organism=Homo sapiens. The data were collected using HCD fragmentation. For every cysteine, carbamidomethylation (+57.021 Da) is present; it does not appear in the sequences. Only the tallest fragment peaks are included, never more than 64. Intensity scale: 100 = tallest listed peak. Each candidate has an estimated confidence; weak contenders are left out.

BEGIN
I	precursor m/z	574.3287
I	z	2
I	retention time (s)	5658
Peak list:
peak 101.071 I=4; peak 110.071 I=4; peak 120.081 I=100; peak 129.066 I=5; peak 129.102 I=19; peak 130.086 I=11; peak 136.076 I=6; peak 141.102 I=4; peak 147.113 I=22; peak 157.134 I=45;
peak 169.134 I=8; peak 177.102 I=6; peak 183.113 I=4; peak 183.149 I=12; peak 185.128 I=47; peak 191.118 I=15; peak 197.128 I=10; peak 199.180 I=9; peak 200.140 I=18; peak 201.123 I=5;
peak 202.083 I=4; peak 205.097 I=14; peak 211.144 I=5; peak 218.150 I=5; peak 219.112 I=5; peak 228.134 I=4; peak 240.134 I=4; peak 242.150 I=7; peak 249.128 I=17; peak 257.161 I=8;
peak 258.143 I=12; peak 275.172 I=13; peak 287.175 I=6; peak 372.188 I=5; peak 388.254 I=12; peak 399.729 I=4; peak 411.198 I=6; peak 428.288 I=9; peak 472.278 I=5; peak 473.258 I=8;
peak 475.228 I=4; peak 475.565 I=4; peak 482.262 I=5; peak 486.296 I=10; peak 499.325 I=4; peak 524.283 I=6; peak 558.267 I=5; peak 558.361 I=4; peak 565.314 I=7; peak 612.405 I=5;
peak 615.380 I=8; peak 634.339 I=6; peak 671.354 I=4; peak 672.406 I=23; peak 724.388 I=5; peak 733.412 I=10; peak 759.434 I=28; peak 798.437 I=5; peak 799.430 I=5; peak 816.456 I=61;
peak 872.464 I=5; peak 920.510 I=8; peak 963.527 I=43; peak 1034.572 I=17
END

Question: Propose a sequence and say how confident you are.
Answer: {"IAFGSGGGLLQK": "99%"}

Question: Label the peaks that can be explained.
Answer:
101.071 Imm-Q
120.081 Imm-F
129.102 y1-H2O
130.086 y1-NH3
147.113 y1
157.134 a2
177.102 FG-CO internal
185.128 b2
191.118 AF-CO internal
202.083 GSG internal
205.097 FG internal
219.112 AF internal
228.134 GGL internal
242.150 LQ internal
257.161 y2-H2O
258.143 y2-NH3
275.172 y2
388.254 y3
399.729 y9-H2O(2+)
473.258 y10-H2O(2+)
482.262 y10(2+)
558.361 y5
565.314 p-H2O(2+)
615.380 y6
672.406 y7
759.434 y8
798.437 y9-H2O
799.430 y9-NH3
816.456 y9
963.527 y10
1034.572 y11